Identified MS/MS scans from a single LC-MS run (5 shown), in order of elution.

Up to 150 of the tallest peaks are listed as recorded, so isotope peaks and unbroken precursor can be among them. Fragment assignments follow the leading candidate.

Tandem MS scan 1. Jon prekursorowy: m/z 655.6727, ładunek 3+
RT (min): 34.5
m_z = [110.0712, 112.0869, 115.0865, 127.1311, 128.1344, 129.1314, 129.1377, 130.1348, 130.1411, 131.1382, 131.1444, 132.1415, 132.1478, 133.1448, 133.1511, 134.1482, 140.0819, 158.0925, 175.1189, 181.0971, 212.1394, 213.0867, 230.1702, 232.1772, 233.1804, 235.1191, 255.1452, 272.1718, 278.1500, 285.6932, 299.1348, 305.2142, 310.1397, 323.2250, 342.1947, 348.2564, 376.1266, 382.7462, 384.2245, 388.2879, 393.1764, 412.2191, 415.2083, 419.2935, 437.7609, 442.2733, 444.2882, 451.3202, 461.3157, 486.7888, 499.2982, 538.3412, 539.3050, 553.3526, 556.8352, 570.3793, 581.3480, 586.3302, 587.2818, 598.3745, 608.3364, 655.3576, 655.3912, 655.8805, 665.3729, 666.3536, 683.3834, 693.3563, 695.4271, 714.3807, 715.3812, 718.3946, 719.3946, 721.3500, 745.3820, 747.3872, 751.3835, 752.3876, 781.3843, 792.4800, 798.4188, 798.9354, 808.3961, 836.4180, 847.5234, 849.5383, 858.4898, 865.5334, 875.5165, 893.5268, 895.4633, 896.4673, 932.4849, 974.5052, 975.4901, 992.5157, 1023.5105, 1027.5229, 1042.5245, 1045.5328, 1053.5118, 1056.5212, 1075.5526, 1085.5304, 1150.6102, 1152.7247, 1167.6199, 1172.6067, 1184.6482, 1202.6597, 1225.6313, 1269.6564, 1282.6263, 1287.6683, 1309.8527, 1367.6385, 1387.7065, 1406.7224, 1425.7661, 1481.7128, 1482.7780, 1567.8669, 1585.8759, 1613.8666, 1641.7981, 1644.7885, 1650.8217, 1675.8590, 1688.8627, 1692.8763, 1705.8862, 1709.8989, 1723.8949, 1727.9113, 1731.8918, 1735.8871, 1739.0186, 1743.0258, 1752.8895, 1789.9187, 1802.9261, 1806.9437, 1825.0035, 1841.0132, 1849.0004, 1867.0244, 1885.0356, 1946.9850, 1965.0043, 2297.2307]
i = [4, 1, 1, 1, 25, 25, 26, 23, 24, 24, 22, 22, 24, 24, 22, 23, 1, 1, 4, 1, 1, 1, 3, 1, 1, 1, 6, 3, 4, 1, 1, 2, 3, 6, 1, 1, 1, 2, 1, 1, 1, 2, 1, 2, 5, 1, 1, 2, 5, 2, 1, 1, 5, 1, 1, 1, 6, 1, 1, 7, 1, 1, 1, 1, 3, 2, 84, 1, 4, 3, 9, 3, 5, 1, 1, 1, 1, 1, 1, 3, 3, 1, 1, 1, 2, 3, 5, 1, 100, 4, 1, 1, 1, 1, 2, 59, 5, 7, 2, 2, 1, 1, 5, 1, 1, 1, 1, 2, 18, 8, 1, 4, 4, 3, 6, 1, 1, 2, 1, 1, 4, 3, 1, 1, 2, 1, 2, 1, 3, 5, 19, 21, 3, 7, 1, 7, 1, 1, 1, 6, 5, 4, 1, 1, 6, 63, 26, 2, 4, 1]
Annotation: 175.1189 = y1, 272.1718 = y2, 442.2733 = y4, 499.2982 = y5, 586.3302 = y6, 683.3834 = y7, 342.1947 = y7(2+), 895.4633 = y9, 992.5157 = y10, 1367.6385 = y13, 461.3157 = b1, 598.3745 = b2, 695.4271 = b3, 792.4800 = b4, 1282.6263 = b8, 158.0925 = y1-NH3, 255.1452 = y2-NH3, 665.3729 = y7-H2O, 666.3536 = y7-NH3, 781.3843 = y8-NH3, 974.5052 = y10-H2O, 975.4901 = y10-NH3, 1075.5526 = y11-H3PO4, 1172.6067 = y12-H3PO4, 1269.6564 = y13-H3PO4, 1406.7224 = y14-H3PO4, 581.3480 = b2-NH3, 875.5165 = b5-H3PO4, 1053.5118 = b6-NH3, 486.7888 = b6-H3PO4(2+), 1184.6482 = b8-H3PO4, 1425.7661 = b11-H3PO4, 1482.7780 = b12-H3PO4, 570.3793 = a2, 1965.0043 = precursor, 213.0867 = internal-PD, 235.1191 = internal-HP, 299.1348 = internal-PSGG, 310.1397 = internal-PPD, 376.1266 = internal-PPT[Phospho], 412.2191 = internal-PSGGL, 110.0712 = H immonium, 112.0869 = R-NH3 immonium, 305.2142 = whole tag, 127.1311 = reporter, 128.1344 = reporter, 129.1314 = reporter, 129.1377 = reporter, 130.1348 = reporter, 130.1411 = reporter, 131.1382 = reporter, 131.1444 = reporter, 132.1415 = reporter, 132.1478 = reporter, 133.1448 = reporter, 133.1511 = reporter, 134.1482 = reporter
Putative IDs:
- [TMTpro]-RHPPT[Phospho]PPDPSGGLPR - firm, 99%
Error: +0.4 ppm | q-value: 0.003

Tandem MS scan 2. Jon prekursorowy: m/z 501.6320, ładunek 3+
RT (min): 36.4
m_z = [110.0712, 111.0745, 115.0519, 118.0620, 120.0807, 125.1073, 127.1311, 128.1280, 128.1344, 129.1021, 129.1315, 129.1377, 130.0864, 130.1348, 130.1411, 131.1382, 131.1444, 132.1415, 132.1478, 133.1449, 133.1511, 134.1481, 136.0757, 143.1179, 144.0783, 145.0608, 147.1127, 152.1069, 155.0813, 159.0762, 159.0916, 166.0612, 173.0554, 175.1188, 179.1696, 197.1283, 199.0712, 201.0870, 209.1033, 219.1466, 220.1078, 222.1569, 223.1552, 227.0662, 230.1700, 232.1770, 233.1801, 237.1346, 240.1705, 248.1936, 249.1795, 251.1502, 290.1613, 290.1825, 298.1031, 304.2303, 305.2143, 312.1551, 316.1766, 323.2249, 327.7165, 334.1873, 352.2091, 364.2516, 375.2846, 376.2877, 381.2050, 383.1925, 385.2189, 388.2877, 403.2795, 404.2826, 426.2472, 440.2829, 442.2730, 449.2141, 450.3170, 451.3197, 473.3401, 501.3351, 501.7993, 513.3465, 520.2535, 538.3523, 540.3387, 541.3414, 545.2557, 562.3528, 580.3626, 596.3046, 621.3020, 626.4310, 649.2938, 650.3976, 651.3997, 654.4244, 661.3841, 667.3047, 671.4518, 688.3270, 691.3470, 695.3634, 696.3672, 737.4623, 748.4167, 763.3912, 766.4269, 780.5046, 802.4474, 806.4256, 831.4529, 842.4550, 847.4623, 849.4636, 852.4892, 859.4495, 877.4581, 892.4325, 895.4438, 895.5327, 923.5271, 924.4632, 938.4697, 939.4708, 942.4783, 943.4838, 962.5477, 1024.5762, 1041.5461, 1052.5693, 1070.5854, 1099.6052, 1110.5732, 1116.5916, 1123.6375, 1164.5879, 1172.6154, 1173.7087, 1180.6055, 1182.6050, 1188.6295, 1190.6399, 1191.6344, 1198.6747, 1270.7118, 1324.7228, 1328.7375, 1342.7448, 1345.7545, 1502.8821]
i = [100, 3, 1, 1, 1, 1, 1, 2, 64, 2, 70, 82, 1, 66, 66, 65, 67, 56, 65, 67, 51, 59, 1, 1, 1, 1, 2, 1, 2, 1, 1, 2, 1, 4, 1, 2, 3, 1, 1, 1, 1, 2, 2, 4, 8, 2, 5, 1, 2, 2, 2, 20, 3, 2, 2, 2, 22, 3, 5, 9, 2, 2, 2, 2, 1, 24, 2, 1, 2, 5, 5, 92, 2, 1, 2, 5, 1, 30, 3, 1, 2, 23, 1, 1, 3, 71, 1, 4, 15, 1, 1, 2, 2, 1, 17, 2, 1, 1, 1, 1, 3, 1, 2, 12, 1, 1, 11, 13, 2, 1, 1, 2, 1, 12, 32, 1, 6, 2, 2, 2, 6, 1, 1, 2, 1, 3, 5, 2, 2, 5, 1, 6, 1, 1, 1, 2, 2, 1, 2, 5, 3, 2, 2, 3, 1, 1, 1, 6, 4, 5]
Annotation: 451.3197 = y1, 580.3626 = y2, 651.3997 = y3, 766.4269 = y4, 849.4636 = y5, 962.5477 = y6, 1099.6052 = y7, 404.2826 = b1, 541.3414 = b2, 654.4244 = b3, 327.7165 = b3(2+), 737.4623 = b4, 852.4892 = b5, 923.5271 = b6, 1052.5693 = b7, 562.3528 = y2-H2O, 748.4167 = y4-H2O, 831.4529 = y5-H2O, 376.2877 = a1, 513.3465 = a2, 626.4310 = a3, 895.5327 = a6, 1024.5762 = a7, 1502.8821 = precursor, 197.1283 = internal-LT[Dehydrated], 199.0712 = internal-T[Dehydrated]D, 201.0870 = internal-AE, 223.1552 = internal-HL-CO, 251.1502 = internal-HL, 312.1551 = internal-LT[Dehydrated]D, 316.1766 = internal-HLT[Dehydrated]-H2O, 334.1873 = internal-HLT[Dehydrated], 383.1925 = internal-LT[Dehydrated]DA, 449.2141 = internal-HLT[Dehydrated]D, 110.0712 = H immonium, 305.2143 = whole tag, 127.1311 = reporter, 128.1280 = reporter, 128.1344 = reporter, 129.1315 = reporter, 129.1377 = reporter, 130.1348 = reporter, 130.1411 = reporter, 131.1382 = reporter, 131.1444 = reporter, 132.1415 = reporter, 132.1478 = reporter, 133.1449 = reporter, 133.1511 = reporter, 134.1481 = reporter, 111.0745 = H immonium isotope
Putative IDs:
- [TMTpro]-VHLT[Dehydrated]DAEK[TMTpro] - good, 90%
Error: -0.5 ppm | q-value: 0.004

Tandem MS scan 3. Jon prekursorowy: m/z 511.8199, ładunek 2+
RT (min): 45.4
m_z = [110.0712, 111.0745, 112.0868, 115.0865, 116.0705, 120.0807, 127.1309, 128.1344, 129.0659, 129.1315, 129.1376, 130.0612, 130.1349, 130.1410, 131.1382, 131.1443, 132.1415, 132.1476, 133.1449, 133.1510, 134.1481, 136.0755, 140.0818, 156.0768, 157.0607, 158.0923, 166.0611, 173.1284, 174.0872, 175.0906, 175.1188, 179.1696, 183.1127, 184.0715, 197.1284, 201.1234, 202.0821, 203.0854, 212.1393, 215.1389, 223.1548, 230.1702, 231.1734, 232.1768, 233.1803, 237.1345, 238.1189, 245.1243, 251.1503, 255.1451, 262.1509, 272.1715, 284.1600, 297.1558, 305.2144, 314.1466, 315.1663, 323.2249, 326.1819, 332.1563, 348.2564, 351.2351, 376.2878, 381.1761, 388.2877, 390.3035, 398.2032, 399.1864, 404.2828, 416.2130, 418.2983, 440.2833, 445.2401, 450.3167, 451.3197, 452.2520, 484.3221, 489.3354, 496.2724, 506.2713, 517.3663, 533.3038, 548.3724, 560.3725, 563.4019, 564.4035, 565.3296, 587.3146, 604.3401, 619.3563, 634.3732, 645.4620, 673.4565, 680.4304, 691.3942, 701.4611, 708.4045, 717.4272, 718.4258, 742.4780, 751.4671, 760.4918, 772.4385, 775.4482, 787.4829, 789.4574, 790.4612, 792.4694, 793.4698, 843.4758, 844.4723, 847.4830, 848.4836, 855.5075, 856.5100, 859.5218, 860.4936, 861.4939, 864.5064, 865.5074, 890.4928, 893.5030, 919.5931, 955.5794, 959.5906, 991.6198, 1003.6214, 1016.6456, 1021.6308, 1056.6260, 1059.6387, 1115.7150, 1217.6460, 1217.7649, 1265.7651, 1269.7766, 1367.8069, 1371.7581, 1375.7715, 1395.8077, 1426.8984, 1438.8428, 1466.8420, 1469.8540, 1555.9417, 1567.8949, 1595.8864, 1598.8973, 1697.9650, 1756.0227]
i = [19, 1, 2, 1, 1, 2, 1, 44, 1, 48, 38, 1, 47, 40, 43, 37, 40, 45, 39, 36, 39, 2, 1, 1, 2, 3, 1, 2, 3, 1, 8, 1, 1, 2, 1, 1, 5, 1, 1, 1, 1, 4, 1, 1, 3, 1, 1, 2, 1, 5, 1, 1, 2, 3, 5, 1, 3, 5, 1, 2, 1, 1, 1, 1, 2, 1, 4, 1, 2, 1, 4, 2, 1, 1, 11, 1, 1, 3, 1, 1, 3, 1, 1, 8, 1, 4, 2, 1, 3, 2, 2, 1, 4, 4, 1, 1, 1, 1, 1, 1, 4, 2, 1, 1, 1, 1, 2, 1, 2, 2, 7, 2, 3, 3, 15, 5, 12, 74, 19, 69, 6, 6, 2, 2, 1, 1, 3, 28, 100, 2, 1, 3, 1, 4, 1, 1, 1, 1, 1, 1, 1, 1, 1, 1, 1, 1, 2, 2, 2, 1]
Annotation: 175.1188 = y1, 262.1509 = y2, 533.3038 = y5, 604.3401 = y6, 418.2983 = b1, 489.3354 = b2, 560.3725 = b3, 673.4565 = b4, 760.4918 = b5, 158.0923 = y1-NH3, 245.1243 = y2-NH3, 332.1563 = y3-NH3, 445.2401 = y4-NH3, 587.3146 = y6-NH3, 742.4780 = b5-H2O, 390.3035 = a1, 645.4620 = a4, 1021.6308 = precursor, 112.0868 = R-NH3 immonium, 305.2144 = whole tag, 127.1309 = reporter, 128.1344 = reporter, 129.1315 = reporter, 129.1376 = reporter, 130.1349 = reporter, 130.1410 = reporter, 131.1382 = reporter, 131.1443 = reporter, 132.1415 = reporter, 132.1476 = reporter, 133.1449 = reporter, 133.1510 = reporter, 134.1481 = reporter
Putative IDs:
- [TMTpro]-LAALSSR via the M+1 peak - good, 90%

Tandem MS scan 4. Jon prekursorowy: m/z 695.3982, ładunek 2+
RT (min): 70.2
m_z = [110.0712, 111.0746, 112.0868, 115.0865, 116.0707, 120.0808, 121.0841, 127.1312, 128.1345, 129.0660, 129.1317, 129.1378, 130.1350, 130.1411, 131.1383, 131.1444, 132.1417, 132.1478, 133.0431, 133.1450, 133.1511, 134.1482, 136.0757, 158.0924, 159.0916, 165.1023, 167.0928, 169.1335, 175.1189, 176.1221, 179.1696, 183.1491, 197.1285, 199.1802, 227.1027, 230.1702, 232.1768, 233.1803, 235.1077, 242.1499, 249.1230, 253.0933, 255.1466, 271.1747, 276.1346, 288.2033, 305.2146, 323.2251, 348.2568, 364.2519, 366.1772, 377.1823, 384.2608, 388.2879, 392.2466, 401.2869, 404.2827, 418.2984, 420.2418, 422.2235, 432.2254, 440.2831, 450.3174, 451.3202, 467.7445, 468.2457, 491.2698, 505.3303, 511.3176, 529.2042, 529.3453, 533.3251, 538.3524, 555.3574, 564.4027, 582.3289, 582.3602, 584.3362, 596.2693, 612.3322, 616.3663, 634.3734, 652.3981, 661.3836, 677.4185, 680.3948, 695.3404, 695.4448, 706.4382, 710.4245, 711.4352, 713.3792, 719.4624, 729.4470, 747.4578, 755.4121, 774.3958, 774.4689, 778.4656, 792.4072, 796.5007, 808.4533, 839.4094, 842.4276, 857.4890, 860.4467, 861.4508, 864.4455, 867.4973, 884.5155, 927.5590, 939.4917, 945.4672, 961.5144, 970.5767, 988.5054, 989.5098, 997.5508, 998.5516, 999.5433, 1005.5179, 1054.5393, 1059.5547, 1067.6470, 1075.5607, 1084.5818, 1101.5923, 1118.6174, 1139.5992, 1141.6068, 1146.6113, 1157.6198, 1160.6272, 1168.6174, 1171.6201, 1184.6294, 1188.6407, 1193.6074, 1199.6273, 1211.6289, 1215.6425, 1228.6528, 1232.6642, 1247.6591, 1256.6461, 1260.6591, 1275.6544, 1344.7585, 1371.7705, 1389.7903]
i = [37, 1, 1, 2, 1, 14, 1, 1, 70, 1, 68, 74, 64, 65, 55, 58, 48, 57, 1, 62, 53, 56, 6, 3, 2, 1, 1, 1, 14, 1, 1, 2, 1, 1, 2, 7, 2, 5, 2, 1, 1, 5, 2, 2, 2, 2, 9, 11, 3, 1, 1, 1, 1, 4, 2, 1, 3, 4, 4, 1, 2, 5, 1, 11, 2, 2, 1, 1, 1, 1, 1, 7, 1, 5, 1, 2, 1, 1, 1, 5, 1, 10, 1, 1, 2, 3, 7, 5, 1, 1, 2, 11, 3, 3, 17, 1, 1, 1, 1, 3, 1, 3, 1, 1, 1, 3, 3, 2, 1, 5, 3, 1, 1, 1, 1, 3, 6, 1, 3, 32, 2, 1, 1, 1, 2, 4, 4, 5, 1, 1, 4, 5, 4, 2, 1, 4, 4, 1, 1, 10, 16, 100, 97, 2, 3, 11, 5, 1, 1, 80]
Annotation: 175.1189 = y1, 288.2033 = y2, 401.2869 = y3, 529.3453 = y4, 997.5508 = y8, 392.2466 = b1, 612.3322 = b3, 713.3792 = b4, 860.4467 = b5, 988.5054 = b6, 1101.5923 = b7, 158.0924 = y1-NH3, 271.1747 = y2-NH3, 384.2608 = y3-NH3, 364.2519 = a1, 584.3362 = a3, 112.0868 = R-NH3 immonium, 120.0808 = F immonium, 136.0757 = Y immonium, 305.2146 = whole tag, 127.1312 = reporter, 128.1345 = reporter, 129.1317 = reporter, 129.1378 = reporter, 130.1350 = reporter, 130.1411 = reporter, 131.1383 = reporter, 131.1444 = reporter, 132.1417 = reporter, 132.1478 = reporter, 133.1450 = reporter, 133.1511 = reporter, 134.1482 = reporter, 121.0841 = F immonium isotope, 176.1221 = y1 isotope, 861.4508 = b5 isotope, 989.5098 = b6 isotope, 998.5516 = y8 isotope
Putative IDs:
- [TMTpro]-SGYTFQLLR via the M+1 peak - good, 90%
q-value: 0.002

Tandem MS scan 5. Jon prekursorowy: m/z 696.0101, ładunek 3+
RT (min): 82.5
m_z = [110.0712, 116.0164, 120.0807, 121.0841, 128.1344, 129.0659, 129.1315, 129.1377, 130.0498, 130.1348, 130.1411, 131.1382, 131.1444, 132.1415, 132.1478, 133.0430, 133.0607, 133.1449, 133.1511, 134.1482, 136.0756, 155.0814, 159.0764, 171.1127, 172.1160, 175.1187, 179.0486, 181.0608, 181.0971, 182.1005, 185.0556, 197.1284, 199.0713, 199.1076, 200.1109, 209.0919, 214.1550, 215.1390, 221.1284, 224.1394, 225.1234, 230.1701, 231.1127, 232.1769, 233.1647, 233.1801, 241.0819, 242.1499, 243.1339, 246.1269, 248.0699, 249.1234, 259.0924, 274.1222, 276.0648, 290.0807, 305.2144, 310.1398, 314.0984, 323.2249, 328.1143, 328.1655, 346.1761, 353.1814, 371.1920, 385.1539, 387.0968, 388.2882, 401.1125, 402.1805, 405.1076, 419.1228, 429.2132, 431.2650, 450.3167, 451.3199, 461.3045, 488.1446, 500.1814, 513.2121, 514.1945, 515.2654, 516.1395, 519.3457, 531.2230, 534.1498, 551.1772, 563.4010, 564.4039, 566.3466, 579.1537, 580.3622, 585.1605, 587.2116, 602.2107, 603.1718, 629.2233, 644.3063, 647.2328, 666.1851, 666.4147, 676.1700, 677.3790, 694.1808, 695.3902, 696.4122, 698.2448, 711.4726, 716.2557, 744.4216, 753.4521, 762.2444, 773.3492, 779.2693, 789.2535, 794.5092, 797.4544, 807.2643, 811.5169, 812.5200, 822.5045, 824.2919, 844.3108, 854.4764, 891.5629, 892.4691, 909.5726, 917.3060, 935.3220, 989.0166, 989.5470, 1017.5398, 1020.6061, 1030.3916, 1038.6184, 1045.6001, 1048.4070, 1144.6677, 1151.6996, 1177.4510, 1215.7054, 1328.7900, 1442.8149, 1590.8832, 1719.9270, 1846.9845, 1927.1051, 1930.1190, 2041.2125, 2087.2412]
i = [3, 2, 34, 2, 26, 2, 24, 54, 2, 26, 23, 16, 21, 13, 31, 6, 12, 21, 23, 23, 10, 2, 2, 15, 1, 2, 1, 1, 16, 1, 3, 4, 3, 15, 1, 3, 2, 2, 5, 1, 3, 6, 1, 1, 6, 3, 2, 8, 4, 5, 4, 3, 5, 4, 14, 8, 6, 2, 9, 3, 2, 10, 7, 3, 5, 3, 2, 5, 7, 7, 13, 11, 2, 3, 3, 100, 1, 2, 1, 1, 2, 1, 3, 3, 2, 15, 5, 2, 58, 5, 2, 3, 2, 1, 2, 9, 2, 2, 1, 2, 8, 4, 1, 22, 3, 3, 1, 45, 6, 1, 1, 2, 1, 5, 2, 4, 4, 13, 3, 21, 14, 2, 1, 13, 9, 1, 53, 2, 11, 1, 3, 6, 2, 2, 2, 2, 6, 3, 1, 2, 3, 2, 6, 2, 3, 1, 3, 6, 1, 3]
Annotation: 451.3199 = y1, 564.4039 = y2, 711.4726 = y3, 812.5200 = y4, 909.5726 = y5, 1038.6184 = y6, 1151.6996 = y7, 276.0648 = b2, 405.1076 = b3, 534.1498 = b4, 694.1808 = b5, 807.2643 = b6, 935.3220 = b7, 1048.4070 = b8, 1177.4510 = b9, 794.5092 = y4-H2O, 891.5629 = y5-H2O, 1020.6061 = y6-H2O, 387.0968 = b3-H2O, 516.1395 = b4-H2O, 676.1700 = b5-H2O, 789.2535 = b6-H2O, 917.3060 = b7-H2O, 1030.3916 = b8-H2O, 248.0699 = a2, 666.1851 = a5, 779.2693 = a6, 171.1127 = internal-PT-CO, 181.0971 = internal-PT-H2O, 199.1076 = internal-PT, 214.1550 = internal-IQ-CO, 215.1390 = internal-LE-CO, 221.1284 = internal-TF-CO, 225.1234 = internal-LE-H2O, 231.1127 = internal-TF-H2O, 241.0819 = internal-EE-H2O, 242.1499 = internal-IQ, 243.1339 = internal-LE, 246.1269 = internal-C[Carbamidomethyl]I-CO, 249.1234 = internal-TF, 259.0924 = internal-EE, 274.1222 = internal-C[Carbamidomethyl]I, 290.0807 = internal-C[Carbamidomethyl]E, 328.1655 = internal-PTF-H2O, 346.1761 = internal-PTF, 353.1814 = internal-QLE-H2O, 371.1920 = internal-QLE, 401.1125 = internal-C[Carbamidomethyl]EE-H2O, 402.1805 = internal-C[Carbamidomethyl]IQ, 419.1228 = internal-C[Carbamidomethyl]EE, 515.2654 = internal-C[Carbamidomethyl]IQL, 531.2230 = internal-EC[Carbamidomethyl]IQ, 579.1537 = internal-C[Carbamidomethyl]EEC[Carbamidomethyl], 120.0807 = F immonium, 133.0430 = C(cam) immonium, 305.2144 = whole tag, 128.1344 = reporter, 129.1315 = reporter, 129.1377 = reporter, 130.1348 = reporter, 130.1411 = reporter, 131.1382 = reporter, 131.1444 = reporter, 132.1415 = reporter, 132.1478 = reporter, 133.1449 = reporter, 133.1511 = reporter, 134.1482 = reporter, 121.0841 = F immonium isotope, 172.1160 = internal-PT-CO isotope, 182.1005 = internal-PT-H2O isotope, 200.1109 = internal-PT isotope
Putative IDs:
- DC[Carbamidomethyl]EEC[Carbamidomethyl]IQLEPTFIK[TMTpro] - firm, 99%
Error: +0.1 ppm | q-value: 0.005

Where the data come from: Biological source: Rattus norvegicus. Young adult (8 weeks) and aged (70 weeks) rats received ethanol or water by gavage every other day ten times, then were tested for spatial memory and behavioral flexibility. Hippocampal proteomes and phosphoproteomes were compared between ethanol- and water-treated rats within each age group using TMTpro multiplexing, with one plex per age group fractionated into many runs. Sample details: material: hippocampus; time: aged (70 weeks old at start); tmt mix: ethanol gavage and water gavage rats; fraction: 13. The digesting enzyme was trypsin. Acquired on Q Exactive HF.